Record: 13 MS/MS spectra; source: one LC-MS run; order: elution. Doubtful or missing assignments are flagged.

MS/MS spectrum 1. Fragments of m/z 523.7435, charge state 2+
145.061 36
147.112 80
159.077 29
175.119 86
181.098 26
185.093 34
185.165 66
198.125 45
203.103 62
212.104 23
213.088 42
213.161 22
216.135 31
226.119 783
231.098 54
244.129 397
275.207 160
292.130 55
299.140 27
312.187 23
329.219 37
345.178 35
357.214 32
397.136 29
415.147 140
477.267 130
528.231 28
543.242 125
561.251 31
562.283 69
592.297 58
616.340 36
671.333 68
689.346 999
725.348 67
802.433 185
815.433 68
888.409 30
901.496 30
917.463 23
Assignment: GTYYTNEAK, 0.90
Mods: none
Calculated monoisotopic mass: 1045.4716 Da
Organism: Rattus norvegicus
Precursor neutral mass: 1045.472 Da
Residues whose order the peaks leave open: G1-T2, T5-A8
Ion assignments:
145.061 36 ?
147.112 80 y1
159.077 29 b2
175.119 86 ?
181.098 26 ?
185.093 34 ?
185.165 66 ?
198.125 45 ?
203.103 62 ?
212.104 23 ?
213.088 42 ?
213.161 22 ?
216.135 31 ?
226.119 783 ?
231.098 54 ?
244.129 397 ?
275.207 160 ?
292.130 55 ?
299.140 27 ?
312.187 23 ?
329.219 37 ?
345.178 35 ?
357.214 32 ?
397.136 29 ?
415.147 140 ?
477.267 130 ?
528.231 28 ?
543.242 125 ?
561.251 31 ?
562.283 69 y5
592.297 58 ?
616.340 36 ?
671.333 68 ?
689.346 999 ?
725.348 67 y6
802.433 185 ?
815.433 68 ?
888.409 30 y7
901.496 30 ?
917.463 23 ?
Probably mixed in: GSVLPDSDKK (2+, m/z 523.28): b2 145.061 | b3 244.129 | y2 275.207 | b4 357.214 | y4 477.267 | y5 592.297 | y6 689.346 | y7 802.433 | y8 901.496

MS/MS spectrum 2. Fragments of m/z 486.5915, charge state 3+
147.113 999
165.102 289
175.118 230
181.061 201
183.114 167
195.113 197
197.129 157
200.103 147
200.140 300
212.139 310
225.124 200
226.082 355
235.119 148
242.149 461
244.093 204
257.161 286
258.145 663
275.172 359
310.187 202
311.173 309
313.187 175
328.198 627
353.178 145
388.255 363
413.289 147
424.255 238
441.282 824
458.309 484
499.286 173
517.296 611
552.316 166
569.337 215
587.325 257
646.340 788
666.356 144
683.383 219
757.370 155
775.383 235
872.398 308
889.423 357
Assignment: KAQLQNEEELQK, 0.99
Mods: none
Calculated monoisotopic mass: 1456.7522 Da
Precursor neutral mass: 1456.753 Da
Residues whose order the peaks leave open: K1-A2
Ion assignments:
147.113 999 y1
165.102 289 ?
175.118 230 ?
181.061 201 ?
183.114 167 b2-NH3
195.113 197 ?
197.129 157 ?
200.103 147 internal AQ
200.140 300 b2
212.139 310 b4-H2O 2+
225.124 200 ?
226.082 355 internal NE-H2O
235.119 148 ?
242.149 461 internal QL
244.093 204 internal NE
257.161 286 y2-H2O
258.145 663 y2-NH3
275.172 359 y2
310.187 202 b3-H2O
311.173 309 b3-NH3
313.187 175 internal AQL
328.198 627 b3
353.178 145 ?
388.255 363 y3
413.289 147 a4
424.255 238 b4-NH3
441.282 824 b4
458.309 484 ?
499.286 173 y4-H2O
517.296 611 y4
552.316 166 b5-NH3
569.337 215 b5
587.325 257 ?
646.340 788 y5
666.356 144 b6-NH3
683.383 219 b6
757.370 155 y6-H2O
775.383 235 y6
872.398 308 y7-NH3
889.423 357 y7

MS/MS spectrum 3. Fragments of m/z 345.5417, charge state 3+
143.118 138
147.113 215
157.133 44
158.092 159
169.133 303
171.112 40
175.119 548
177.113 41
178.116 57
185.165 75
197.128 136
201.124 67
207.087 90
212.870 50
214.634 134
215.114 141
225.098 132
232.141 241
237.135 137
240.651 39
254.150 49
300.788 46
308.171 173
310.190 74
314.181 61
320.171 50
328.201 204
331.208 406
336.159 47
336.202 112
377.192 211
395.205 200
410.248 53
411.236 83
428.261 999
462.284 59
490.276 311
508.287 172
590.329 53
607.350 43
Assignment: AVHSLVPVGR, 0.99
Mods: none
Calculated monoisotopic mass: 1033.6033 Da
Organism: Rattus norvegicus
Precursor neutral mass: 1033.603 Da
Residues whose order the peaks leave open: A1-V2
Ion assignments:
143.118 138 a2
147.113 215 ?
157.133 44 ?
158.092 159 y1-NH3
169.133 303 internal VP-CO
171.112 40 b2
175.119 548 y1
177.113 41 ?
178.116 57 ?
185.165 75 ?
197.128 136 internal VP
201.124 67 internal SL
207.087 90 internal HS-H2O
212.870 50 ?
214.634 134 y4 2+
215.114 141 y2-NH3
225.098 132 internal HS
232.141 241 y2
237.135 137 internal VH
240.651 39 ?
254.150 49 internal PVG
300.788 46 ?
308.171 173 b3
310.190 74 ?
314.181 61 y3-NH3
320.171 50 ?
328.201 204 ?
331.208 406 y3
336.159 47 ?
336.202 112 ?
377.192 211 b4-H2O
395.205 200 b4
410.248 53 y4-H2O
411.236 83 y4-NH3
428.261 999 y4
462.284 59 ?
490.276 311 b5-H2O
508.287 172 b5
590.329 53 ?
607.350 43 b6

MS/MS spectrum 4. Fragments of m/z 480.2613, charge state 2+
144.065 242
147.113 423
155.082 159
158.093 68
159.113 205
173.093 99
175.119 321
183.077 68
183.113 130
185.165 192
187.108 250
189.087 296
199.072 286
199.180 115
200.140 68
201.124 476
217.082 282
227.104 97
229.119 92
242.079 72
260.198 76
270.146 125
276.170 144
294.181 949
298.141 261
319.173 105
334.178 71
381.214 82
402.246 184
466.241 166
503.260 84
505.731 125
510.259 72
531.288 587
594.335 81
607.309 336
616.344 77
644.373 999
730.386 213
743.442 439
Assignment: DTVIENLR, 0.99
Mods: none
Calculated monoisotopic mass: 958.5084 Da
Organism: Rattus norvegicus
Precursor neutral mass: 958.508 Da
Residues whose order the peaks leave open: D1-T2, N6-L7
Ion assignments:
144.065 242 ?
147.113 423 ?
155.082 159 ?
158.093 68 y1-NH3
159.113 205 ?
173.093 99 ?
175.119 321 y1
183.077 68 ?
183.113 130 internal TV-H2O
185.165 192 ?
187.108 250 ?
189.087 296 a2
199.072 286 b2-H2O
199.180 115 ?
200.140 68 ?
201.124 476 internal TV
217.082 282 b2
227.104 97 ?
229.119 92 ?
242.079 72 ?
260.198 76 ?
270.146 125 ?
276.170 144 ?
294.181 949 ?
298.141 261 b3-H2O
319.173 105 ?
334.178 71 ?
381.214 82 ?
402.246 184 y3
466.241 166 ?
503.260 84 ?
505.731 125 ?
510.259 72 ?
531.288 587 y4
594.335 81 ?
607.309 336 ?
616.344 77 ?
644.373 999 y5
730.386 213 ?
743.442 439 y6

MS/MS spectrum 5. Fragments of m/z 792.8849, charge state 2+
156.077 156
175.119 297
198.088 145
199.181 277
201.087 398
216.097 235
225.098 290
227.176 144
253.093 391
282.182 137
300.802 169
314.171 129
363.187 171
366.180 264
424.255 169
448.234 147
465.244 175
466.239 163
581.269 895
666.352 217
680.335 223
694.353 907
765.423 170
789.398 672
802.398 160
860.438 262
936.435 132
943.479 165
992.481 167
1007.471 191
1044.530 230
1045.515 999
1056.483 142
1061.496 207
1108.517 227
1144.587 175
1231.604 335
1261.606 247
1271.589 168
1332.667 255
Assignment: EAIYTAM(ox)NQVLC(cam)R, 0.90
Mods: oxidation on M7 and carbamidomethylation on C12
Calculated monoisotopic mass: 1583.7436 Da
Precursor neutral mass: 1583.755 Da
Residues whose order the peaks leave open: E1-A2, N8-V10, L11-C12
Ion assignments:
156.077 156 ?
175.119 297 y1
198.088 145 ?
199.181 277 ?
201.087 398 b2
216.097 235 ?
225.098 290 ?
227.176 144 ?
253.093 391 ?
282.182 137 ?
300.802 169 ?
314.171 129 b3
363.187 171 ?
366.180 264 ?
424.255 169 ?
448.234 147 y3
465.244 175 ?
466.239 163 ?
581.269 895 ?
666.352 217 ?
680.335 223 ?
694.353 907 ?
765.423 170 ?
789.398 672 y6
802.398 160 ?
860.438 262 ?
936.435 132 y7
943.479 165 y8-CH4SO
992.481 167 ?
1007.471 191 y8
1044.530 230 y9-CH4SO
1045.515 999 ?
1056.483 142 ?
1061.496 207 ?
1108.517 227 y9
1144.587 175 ?
1231.604 335 ?
1261.606 247 ?
1271.589 168 y10
1332.667 255 ?

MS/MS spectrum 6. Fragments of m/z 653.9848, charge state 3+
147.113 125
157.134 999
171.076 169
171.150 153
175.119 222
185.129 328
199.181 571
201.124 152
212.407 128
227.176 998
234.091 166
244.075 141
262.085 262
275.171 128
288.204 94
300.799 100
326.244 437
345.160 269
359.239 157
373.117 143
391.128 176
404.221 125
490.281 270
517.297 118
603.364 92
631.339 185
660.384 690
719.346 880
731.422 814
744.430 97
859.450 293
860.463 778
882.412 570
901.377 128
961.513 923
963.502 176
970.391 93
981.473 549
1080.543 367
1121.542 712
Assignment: LPSSEEEESLDINIEGAK, 0.90
Mods: none
Calculated monoisotopic mass: 1958.9320 Da
Precursor neutral mass: 1958.933 Da
Residues whose order the peaks leave open: L1-E8, S9-L10, I14-E15, G16-A17
Ion assignments:
147.113 125 y1
157.134 999 ?
171.076 169 ?
171.150 153 ?
175.119 222 ?
185.129 328 ?
199.181 571 ?
201.124 152 y2-NH3
212.407 128 ?
227.176 998 ?
234.091 166 ?
244.075 141 ?
262.085 262 ?
275.171 128 y3
288.204 94 ?
300.799 100 ?
326.244 437 ?
345.160 269 ?
359.239 157 ?
373.117 143 ?
391.128 176 ?
404.221 125 ?
490.281 270 ?
517.297 118 y5
603.364 92 ?
631.339 185 y6
660.384 690 ?
719.346 880 ?
731.422 814 ?
744.430 97 y7
859.450 293 y8
860.463 778 ?
882.412 570 ?
901.377 128 b8
961.513 923 ?
963.502 176 ?
970.391 93 b9-H2O
981.473 549 ?
1080.543 367 ?
1121.542 712 ?

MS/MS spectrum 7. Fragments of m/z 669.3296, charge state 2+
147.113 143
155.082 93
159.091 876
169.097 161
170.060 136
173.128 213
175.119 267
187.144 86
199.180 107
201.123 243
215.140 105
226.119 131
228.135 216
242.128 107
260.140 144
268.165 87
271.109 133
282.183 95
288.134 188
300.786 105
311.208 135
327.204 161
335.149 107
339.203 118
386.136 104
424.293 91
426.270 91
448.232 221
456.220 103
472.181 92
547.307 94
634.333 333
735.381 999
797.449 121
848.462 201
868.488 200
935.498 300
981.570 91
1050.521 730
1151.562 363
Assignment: WTDSITSVIC(cam)R, 0.99
Mods: carbamidomethylation on C10
Calculated monoisotopic mass: 1336.6445 Da
Organism: Rattus norvegicus
Precursor neutral mass: 1336.645 Da
Residues whose order the peaks leave open: S7-V8
Ion assignments:
147.113 143 ?
155.082 93 ?
159.091 876 Imm-W
169.097 161 ?
170.060 136 ?
173.128 213 internal SI-CO
175.119 267 y1
187.144 86 internal IT-CO
199.180 107 ?
201.123 243 internal SI
215.140 105 internal IT
226.119 131 ?
228.135 216 ?
242.128 107 ?
260.140 144 a2
268.165 87 ?
271.109 133 ?
282.183 95 ?
288.134 188 b2
300.786 105 ?
311.208 135 ?
327.204 161 ?
335.149 107 y2
339.203 118 ?
386.136 104 ?
424.293 91 ?
426.270 91 ?
448.232 221 y3
456.220 103 ?
472.181 92 b4-H2O
547.307 94 ?
634.333 333 y5
735.381 999 y6
797.449 121 ?
848.462 201 y7
868.488 200 ?
935.498 300 y8
981.570 91 ?
1050.521 730 y9
1151.562 363 y10

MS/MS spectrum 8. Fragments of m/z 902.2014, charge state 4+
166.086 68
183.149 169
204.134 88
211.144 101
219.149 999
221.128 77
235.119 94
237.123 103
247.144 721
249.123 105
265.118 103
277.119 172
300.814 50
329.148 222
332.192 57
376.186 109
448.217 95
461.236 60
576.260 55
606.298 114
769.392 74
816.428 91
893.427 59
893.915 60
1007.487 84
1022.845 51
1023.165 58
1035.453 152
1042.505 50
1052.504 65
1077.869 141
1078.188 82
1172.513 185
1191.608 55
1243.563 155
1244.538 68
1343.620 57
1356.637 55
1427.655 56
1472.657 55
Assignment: VFEPLPHENKPLTLSSYQTDKEKHDELTYF, 0.60; else none of these, 0.40
Precursor neutral mass: 3604.776 Da
Ion assignments:
166.086 68 y1
183.149 169 internal PL-CO
204.134 88 ?
211.144 101 internal PL
219.149 999 a2
221.128 77 ?
235.119 94 internal PH
237.123 103 internal TY-CO
247.144 721 b2
249.123 105 internal FE-CO
265.118 103 internal TY
277.119 172 internal FE
300.814 50 ?
329.148 222 y2
332.192 57 ?
376.186 109 b3
448.217 95 ?
461.236 60 ?
576.260 55 ?
606.298 114 internal PHENK
769.392 74 ?
816.428 91 ?
893.427 59 ?
893.915 60 ?
1007.487 84 y25 3+
1022.845 51 ?
1023.165 58 ?
1035.453 152 ?
1042.505 50 ?
1052.504 65 y8
1077.869 141 ?
1078.188 82 ?
1172.513 185 ?
1191.608 55 b10
1243.563 155 ?
1244.538 68 ?
1343.620 57 ?
1356.637 55 ?
1427.655 56 ?
1472.657 55 ?

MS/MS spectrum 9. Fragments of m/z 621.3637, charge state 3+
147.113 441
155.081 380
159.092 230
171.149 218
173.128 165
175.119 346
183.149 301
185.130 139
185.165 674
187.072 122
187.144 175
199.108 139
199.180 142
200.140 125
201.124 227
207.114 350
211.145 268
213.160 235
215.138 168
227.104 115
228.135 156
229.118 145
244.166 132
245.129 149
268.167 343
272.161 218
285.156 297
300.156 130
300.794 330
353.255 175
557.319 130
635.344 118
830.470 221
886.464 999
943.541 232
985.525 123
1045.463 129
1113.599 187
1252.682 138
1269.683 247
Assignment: VLGPLIGVQVPEEKVER, 0.90
Mods: none
Calculated monoisotopic mass: 1861.0673 Da
Organism: Rattus norvegicus
Precursor neutral mass: 1861.069 Da
Residues whose order the peaks leave open: V1-L2, G3-I6, G7-V8, P11-E16
Ion assignments:
147.113 441 ?
155.081 380 ?
159.092 230 ?
171.149 218 ?
173.128 165 ?
175.119 346 y1
183.149 301 ?
185.130 139 ?
185.165 674 a2
187.072 122 ?
187.144 175 ?
199.108 139 ?
199.180 142 ?
200.140 125 ?
201.124 227 ?
207.114 350 ?
211.145 268 ?
213.160 235 b2
215.138 168 ?
227.104 115 ?
228.135 156 ?
229.118 145 ?
244.166 132 ?
245.129 149 ?
268.167 343 internal LGP
272.161 218 ?
285.156 297 internal GVQ
300.156 130 ?
300.794 330 ?
353.255 175 ?
557.319 130 ?
635.344 118 y11 2+
830.470 221 ?
886.464 999 y7
943.541 232 ?
985.525 123 y8
1045.463 129 ?
1113.599 187 y9
1252.682 138 ?
1269.683 247 y11

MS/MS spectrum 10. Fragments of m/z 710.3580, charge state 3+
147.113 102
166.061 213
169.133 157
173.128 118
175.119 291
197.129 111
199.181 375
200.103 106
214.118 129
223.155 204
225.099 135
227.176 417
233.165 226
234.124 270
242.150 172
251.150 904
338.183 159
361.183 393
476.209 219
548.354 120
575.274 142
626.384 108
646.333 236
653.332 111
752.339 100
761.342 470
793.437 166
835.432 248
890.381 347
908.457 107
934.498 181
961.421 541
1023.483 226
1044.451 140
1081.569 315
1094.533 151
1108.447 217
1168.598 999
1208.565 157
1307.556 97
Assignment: ILLQGTPVAQM(ox)AEDAVDGER, 0.99
Mods: oxidation on M11
Calculated monoisotopic mass: 2128.0470 Da
Organism: Rattus norvegicus
Precursor neutral mass: 2128.052 Da
Residues whose order the peaks leave open: L3-T6, P7-V8, A9-Q10, D14-A15, G18-E19
Ion assignments:
147.113 102 ?
166.061 213 ?
169.133 157 ?
173.128 118 ?
175.119 291 y1
197.129 111 ?
199.181 375 a2
200.103 106 ?
214.118 129 ?
223.155 204 ?
225.099 135 ?
227.176 417 b2
233.165 226 ?
234.124 270 ?
242.150 172 ?
251.150 904 ?
338.183 159 ?
361.183 393 y3
476.209 219 y4
548.354 120 ?
575.274 142 y5
626.384 108 b6
646.333 236 ?
653.332 111 ?
752.339 100 y14 2+
761.342 470 y7
793.437 166 ?
835.432 248 ?
890.381 347 y8
908.457 107 ?
934.498 181 ?
961.421 541 y9
1023.483 226 ?
1044.451 140 y10-CH4SO
1081.569 315 ?
1094.533 151 ?
1108.447 217 y10
1168.598 999 ?
1208.565 157 ?
1307.556 97 y12
Probably mixed in: LHSFVGDDIFLR (2+, m/z 709.88): b2 251.150 | b3 338.183 | y4 548.354 | y7 835.432 | y8 934.498 | y9 1081.569 | y10 1168.598

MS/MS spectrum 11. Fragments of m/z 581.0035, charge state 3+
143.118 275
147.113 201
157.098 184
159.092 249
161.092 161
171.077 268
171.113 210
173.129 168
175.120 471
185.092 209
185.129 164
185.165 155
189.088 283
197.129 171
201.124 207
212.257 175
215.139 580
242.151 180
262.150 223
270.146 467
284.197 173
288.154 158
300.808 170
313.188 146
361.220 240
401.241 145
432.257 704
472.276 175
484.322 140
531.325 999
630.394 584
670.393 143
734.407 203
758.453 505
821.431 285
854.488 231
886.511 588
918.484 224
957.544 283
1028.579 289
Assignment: STVLALQAAGAQVVAVSR, 0.99
Mods: none
Calculated monoisotopic mass: 1739.9894 Da
Organism: Rattus norvegicus
Precursor neutral mass: 1739.989 Da
Residues whose order the peaks leave open: S1-T2, L6-Q7, G10-A11
Ion assignments:
143.118 275 internal VA-CO
147.113 201 ?
157.098 184 ?
159.092 249 ?
161.092 161 a2
171.077 268 b2-H2O
171.113 210 internal VA
173.129 168 internal TV-CO
175.120 471 y1
185.092 209 ?
185.129 164 internal LA
185.165 155 ?
189.088 283 b2
197.129 171 ?
201.124 207 internal TV
212.257 175 ?
215.139 580 ?
242.151 180 internal LQ
262.150 223 y2
270.146 467 b3-H2O
284.197 173 internal VLA
288.154 158 b3
300.808 170 ?
313.188 146 internal ALQ
361.220 240 y3
401.241 145 b4
432.257 704 y4
472.276 175 b5
484.322 140 ?
531.325 999 y5
630.394 584 y6
670.393 143 ?
734.407 203 ?
758.453 505 y7
821.431 285 ?
854.488 231 ?
886.511 588 y9
918.484 224 ?
957.544 283 y10
1028.579 289 y11

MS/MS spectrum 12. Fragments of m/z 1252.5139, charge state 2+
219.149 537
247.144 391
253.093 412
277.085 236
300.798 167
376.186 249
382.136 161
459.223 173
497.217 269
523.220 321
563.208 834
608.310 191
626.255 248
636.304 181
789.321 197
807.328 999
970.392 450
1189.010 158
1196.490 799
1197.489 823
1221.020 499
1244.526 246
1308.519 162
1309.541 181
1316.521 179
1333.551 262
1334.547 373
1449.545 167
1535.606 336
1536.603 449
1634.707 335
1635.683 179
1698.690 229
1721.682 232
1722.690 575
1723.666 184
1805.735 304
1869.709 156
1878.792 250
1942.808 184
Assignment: FVEM(ox)LM(ox)WSDHPEYPFHDEY, 0.99
Mods: oxidation on M4 and oxidation on M6
Calculated monoisotopic mass: 2503.0137 Da
Organism: Rattus norvegicus
Precursor neutral mass: 2503.013 Da
Residues whose order the peaks leave open: F1-V2, S8-D9, P11-E12, P14-F15, H16-Y19
Ion assignments:
219.149 537 a2
247.144 391 b2
253.093 412 internal DH
277.085 236 internal EM(ox)
300.798 167 ?
376.186 249 b3
382.136 161 internal HDE
459.223 173 b4-CH4SO
497.217 269 internal PFHD
523.220 321 b4
563.208 834 y4
608.310 191 a5
626.255 248 internal PFHDE
636.304 181 b5
789.321 197 y6-H2O
807.328 999 y6
970.392 450 y7
1189.010 158 ?
1196.490 799 y9
1197.489 823 y9 isotope
1221.020 499 ?
1244.526 246 ?
1308.519 162 ?
1309.541 181 ?
1316.521 179 ?
1333.551 262 y10
1334.547 373 y10 isotope
1449.545 167 ?
1535.606 336 y12
1536.603 449 y12 isotope
1634.707 335 ?
1635.683 179 ?
1698.690 229 ?
1721.682 232 y13
1722.690 575 ?
1723.666 184 ?
1805.735 304 ?
1869.709 156 ?
1878.792 250 ?
1942.808 184 ?

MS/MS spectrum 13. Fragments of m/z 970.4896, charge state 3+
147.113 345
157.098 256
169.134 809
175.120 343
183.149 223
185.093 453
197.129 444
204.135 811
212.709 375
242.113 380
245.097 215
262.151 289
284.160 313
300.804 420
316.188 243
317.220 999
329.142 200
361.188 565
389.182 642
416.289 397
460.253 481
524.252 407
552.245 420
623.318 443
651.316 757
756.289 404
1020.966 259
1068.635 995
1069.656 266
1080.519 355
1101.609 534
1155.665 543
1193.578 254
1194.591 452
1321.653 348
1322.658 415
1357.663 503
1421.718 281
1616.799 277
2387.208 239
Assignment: VPSGFYVGSYVHGEM(ox)QSPSLQNLVLGK, 0.90
Mods: oxidation on M15
Calculated monoisotopic mass: 2908.4429 Da
Organism: Rattus norvegicus
Precursor neutral mass: 2908.447 Da
Residues whose order the peaks leave open: V1-P2, G4-Y6, V7-Q16, P18-L23
Ion assignments:
147.113 345 y1
157.098 256 ?
169.134 809 a2
175.120 343 ?
183.149 223 ?
185.093 453 ?
197.129 444 b2
204.135 811 y2
212.709 375 ?
242.113 380 internal PSG
245.097 215 ?
262.151 289 ?
284.160 313 b3
300.804 420 ?
316.188 243 ?
317.220 999 y3
329.142 200 ?
361.188 565 ?
389.182 642 internal PSGF
416.289 397 y4
460.253 481 ?
524.252 407 ?
552.245 420 internal PSGFY
623.318 443 a6
651.316 757 b6
756.289 404 ?
1020.966 259 ?
1068.635 995 y10
1069.656 266 ?
1080.519 355 ?
1101.609 534 ?
1155.665 543 y11
1193.578 254 ?
1194.591 452 ?
1321.653 348 ?
1322.658 415 ?
1357.663 503 ?
1421.718 281 ?
1616.799 277 ?
2387.208 239 ?

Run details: Organism(s): Rattus norvegicus. Conditions of this sample: strain: Sprague-Dawley; material: liver; treatment: none (standard diet alone); dose: 0 mg/kg body weight; medium: standard diet; time: 12 weeks. Digestion of the proteins employed trypsin. Instrument: Q Exactive; fragmentation: HCD.